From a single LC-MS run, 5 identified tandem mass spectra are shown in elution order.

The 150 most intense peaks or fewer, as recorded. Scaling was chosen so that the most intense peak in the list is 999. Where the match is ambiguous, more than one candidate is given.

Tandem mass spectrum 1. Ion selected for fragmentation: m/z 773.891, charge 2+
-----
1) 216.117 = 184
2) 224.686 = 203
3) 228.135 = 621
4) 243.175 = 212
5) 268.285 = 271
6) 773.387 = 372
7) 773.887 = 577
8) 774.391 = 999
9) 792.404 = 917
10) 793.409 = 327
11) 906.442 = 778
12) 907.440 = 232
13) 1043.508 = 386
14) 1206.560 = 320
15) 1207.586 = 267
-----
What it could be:
1. VQIYHNPTANSFR [fairly high]
Mods: none; Chemical formula: C69H103N21O20; Theoretical neutral mass: 1545.7688 Da
Peak identities:
792.404: y7
906.442: y8
1043.508: y9
228.135: b2
1207.586: b11-H2O
793.409: y7 isotope
907.440: y8 isotope

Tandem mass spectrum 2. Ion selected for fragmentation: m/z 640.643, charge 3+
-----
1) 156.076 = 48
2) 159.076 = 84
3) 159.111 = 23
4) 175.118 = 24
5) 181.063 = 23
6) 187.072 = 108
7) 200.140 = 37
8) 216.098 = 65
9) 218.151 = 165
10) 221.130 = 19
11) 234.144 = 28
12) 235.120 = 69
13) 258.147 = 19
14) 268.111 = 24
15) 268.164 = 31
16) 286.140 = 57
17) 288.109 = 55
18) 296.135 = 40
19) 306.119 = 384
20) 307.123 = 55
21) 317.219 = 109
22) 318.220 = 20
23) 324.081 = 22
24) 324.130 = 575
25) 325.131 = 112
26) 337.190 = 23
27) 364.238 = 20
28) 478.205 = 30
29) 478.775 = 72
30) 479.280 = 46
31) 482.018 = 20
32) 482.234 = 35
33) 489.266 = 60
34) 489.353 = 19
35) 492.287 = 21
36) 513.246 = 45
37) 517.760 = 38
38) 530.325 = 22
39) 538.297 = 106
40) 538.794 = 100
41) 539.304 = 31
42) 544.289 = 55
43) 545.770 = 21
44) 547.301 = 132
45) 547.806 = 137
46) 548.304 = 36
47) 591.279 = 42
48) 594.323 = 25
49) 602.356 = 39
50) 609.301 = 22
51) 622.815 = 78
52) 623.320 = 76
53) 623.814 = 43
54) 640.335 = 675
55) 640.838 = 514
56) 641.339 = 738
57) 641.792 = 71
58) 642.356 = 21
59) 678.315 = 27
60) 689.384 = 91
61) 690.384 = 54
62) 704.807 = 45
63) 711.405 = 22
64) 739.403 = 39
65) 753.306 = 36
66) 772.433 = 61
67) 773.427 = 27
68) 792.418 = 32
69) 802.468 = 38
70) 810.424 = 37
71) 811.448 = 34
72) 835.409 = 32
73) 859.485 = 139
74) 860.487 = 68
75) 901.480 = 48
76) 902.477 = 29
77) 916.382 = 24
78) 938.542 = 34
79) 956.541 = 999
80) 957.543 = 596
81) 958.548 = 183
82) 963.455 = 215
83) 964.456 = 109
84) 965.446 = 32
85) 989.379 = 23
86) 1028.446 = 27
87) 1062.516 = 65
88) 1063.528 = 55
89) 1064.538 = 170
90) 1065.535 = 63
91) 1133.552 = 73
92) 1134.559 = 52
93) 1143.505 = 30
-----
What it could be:
1. GEVLIHQVQYQEM(+15.99)DSK [fairly high]
Mods: oxidation on M13; Chemical formula: C82H130N22O29S; Theoretical neutral mass: 1918.9095 Da
Peak identities:
234.144: y2
753.306: y6
916.382: y7
1143.505: y9
704.807: y11²⁺
187.072: b2
286.140: b3
478.205: y4-H2O
859.485: b8-NH3
159.076: a2
258.147: a3
860.487: b8-NH3 isotope

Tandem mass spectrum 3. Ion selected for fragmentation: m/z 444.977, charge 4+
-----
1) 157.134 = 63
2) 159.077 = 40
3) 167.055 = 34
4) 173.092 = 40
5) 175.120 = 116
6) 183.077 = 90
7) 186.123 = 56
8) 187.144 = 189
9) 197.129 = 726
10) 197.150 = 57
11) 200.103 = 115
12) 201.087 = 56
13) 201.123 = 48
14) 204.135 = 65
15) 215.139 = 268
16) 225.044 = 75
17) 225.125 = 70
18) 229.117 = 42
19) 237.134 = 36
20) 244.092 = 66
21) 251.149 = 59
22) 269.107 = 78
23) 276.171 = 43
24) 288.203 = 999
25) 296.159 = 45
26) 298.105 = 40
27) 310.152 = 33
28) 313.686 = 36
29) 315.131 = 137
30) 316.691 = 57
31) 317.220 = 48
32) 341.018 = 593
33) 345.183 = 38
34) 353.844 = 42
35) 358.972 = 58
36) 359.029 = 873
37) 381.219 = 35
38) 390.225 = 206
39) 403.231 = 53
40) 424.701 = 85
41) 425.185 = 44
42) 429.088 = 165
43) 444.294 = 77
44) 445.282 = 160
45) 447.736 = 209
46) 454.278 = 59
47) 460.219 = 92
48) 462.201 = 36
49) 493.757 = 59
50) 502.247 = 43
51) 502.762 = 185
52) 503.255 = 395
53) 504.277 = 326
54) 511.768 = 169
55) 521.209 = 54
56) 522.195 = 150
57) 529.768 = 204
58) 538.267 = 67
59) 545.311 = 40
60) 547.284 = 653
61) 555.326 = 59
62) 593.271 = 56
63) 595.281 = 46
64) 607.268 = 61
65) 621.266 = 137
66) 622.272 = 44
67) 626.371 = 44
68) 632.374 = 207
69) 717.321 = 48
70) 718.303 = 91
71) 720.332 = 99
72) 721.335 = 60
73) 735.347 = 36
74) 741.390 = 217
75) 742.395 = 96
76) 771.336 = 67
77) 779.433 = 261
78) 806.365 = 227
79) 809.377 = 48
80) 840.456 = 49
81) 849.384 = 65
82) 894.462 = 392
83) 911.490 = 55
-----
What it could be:
1. QDGTHVVEAVDATHIGK [high]
Mods: none; Chemical formula: C75H121N23O27; Theoretical neutral mass: 1775.8802 Da
Peak identities:
204.135: y2
317.220: y3
454.278: y4
555.326: y5
626.371: y6
313.686: y6²⁺
741.390: y7
840.456: y8
911.490: y9
244.092: b2
186.123: y2-H2O
894.462: y9-NH3
447.736: y9-NH3²⁺
511.768: y10-H2O²⁺
521.209: b5-H2O
522.195: b5-NH3
621.266: b6-NH3
720.332: b7-NH3
849.384: b8-NH3
424.701: b8-H2O²⁺
425.185: b8-NH3²⁺
460.219: b9-H2O²⁺
622.272: b6-NH3 isotope
721.335: b7-NH3 isotope
742.395: y7 isotope

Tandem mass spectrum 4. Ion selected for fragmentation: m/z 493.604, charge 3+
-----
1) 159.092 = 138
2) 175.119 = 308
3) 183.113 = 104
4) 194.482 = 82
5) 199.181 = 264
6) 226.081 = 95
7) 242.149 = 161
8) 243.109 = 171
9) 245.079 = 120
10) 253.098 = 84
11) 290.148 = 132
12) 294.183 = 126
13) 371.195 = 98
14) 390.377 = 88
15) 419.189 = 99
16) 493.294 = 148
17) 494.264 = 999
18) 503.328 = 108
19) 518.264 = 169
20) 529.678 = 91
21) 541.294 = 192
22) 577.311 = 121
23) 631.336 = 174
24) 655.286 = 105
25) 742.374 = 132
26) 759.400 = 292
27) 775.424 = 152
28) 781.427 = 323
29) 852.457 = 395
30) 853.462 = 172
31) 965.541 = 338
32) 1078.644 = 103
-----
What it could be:
1. SANGAILAYDISKR [fairly high]
Mods: none; Chemical formula: C64H107N19O21; Theoretical neutral mass: 1477.7889 Da
Peak identities:
175.119: y1
503.328: y4
781.427: y6
852.457: y7
965.541: y8
1078.644: y9
242.149: internal GAI
243.109: internal ANG
853.462: y7 isotope

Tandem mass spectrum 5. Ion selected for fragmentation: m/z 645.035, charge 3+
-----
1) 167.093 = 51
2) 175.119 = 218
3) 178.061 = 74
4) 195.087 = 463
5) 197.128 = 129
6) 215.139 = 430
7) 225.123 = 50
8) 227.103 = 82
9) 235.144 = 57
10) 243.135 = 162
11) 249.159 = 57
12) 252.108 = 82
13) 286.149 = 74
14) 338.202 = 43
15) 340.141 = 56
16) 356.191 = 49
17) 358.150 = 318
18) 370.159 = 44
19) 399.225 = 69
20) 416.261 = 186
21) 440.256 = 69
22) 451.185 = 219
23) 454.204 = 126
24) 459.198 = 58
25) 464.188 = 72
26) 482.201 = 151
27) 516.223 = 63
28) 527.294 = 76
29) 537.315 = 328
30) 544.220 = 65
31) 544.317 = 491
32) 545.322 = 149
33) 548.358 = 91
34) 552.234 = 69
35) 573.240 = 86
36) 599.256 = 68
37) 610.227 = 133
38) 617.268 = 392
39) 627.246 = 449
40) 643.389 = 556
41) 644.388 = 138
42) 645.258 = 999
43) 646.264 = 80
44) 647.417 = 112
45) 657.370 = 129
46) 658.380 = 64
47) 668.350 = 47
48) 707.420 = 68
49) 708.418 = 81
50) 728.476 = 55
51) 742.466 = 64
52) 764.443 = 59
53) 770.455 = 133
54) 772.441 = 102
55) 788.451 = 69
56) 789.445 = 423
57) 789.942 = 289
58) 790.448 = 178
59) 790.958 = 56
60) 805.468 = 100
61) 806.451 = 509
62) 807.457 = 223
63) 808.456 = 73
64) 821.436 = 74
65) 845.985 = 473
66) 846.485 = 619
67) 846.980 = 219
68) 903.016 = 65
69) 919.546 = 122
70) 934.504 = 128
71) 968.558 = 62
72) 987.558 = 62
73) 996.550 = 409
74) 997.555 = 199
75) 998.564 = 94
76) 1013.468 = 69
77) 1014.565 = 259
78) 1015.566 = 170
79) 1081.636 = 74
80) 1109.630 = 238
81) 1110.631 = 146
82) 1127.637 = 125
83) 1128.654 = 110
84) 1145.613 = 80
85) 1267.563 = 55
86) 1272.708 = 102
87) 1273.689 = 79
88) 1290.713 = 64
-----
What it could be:
1. ELIYRLPEIYVQLQR [high]
Mods: none; Chemical formula: C90H145N23O24; Theoretical neutral mass: 1932.0833 Da
Peak identities:
175.119: y1
416.261: y3
544.317: y4
643.389: y5
806.451: y6
919.546: y7
1145.613: y9
789.445: y12²⁺
845.985: y13²⁺
243.135: b2
1014.565: b8
1127.637: b9
1290.713: b10
286.149: y2-NH3
527.294: y4-NH3
225.123: b2-H2O
338.202: b3-H2O
657.370: b5-H2O
770.455: b6-H2O
996.550: b8-H2O
1109.630: b9-H2O
1272.708: b10-H2O
1273.689: b10-NH3
215.139: a2
227.103: internal PE
545.322: y4 isotope
644.388: y5 isotope
789.942: y12²⁺ isotope
790.448: y12²⁺ 2nd isotope
807.457: y6 isotope
808.456: y6 2nd isotope
846.485: y13²⁺ isotope
846.980: y13²⁺ 2nd isotope
997.555: b8-H2O isotope
998.564: b8-H2O 2nd isotope
1015.566: b8 isotope
1110.631: b9-H2O isotope

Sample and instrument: The biological material was derived from Mus musculus. Enzyme: trypsin. Fragmentation was carried out by HCD, with Orbitrap Exploris 480 as the instrument.